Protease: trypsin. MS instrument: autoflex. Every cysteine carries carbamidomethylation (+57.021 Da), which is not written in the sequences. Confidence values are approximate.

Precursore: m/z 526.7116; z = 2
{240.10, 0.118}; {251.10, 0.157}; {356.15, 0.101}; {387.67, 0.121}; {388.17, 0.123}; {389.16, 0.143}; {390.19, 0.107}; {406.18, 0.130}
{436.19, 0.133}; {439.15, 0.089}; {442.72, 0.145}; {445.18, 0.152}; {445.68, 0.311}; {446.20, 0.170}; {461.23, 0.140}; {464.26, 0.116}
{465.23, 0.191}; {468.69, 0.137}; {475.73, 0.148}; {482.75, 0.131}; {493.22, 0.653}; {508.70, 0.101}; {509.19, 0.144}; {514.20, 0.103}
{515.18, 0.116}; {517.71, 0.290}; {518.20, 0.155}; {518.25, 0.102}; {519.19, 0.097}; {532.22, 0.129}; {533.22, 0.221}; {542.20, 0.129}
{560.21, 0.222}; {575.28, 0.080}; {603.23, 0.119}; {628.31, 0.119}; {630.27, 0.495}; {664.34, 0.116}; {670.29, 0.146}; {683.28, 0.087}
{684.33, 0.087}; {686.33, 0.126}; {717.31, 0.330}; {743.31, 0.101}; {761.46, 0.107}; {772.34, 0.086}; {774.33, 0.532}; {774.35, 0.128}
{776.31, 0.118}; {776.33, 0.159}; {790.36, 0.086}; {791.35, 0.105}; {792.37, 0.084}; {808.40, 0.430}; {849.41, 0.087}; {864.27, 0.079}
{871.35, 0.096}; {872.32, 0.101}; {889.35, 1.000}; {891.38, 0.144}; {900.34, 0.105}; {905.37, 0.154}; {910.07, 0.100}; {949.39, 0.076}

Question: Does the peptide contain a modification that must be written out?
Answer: Nope.

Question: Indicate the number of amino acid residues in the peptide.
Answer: Its length is 9 residues.

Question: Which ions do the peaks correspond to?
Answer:
- 493.22: y4
- 630.27: y5
- 717.31: y6
- 774.33: y7
- 387.67: y7^2
- 889.35: y8
- 445.18: y8^2
- 560.21: b5
- 389.16: y3-17
- 871.35: y8-18
- 872.32: y8-17
- 517.71: p-18^2

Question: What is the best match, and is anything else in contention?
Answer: YDGSHSCAR [near certain, 99%]

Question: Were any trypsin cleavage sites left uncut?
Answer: There are none.

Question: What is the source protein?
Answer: S-methyl-5'-thioadenosine phosphorylase (MTAP, Q13126), residues 125 to 133.

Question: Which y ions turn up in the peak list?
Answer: y4, y5, y6, y7 and y8.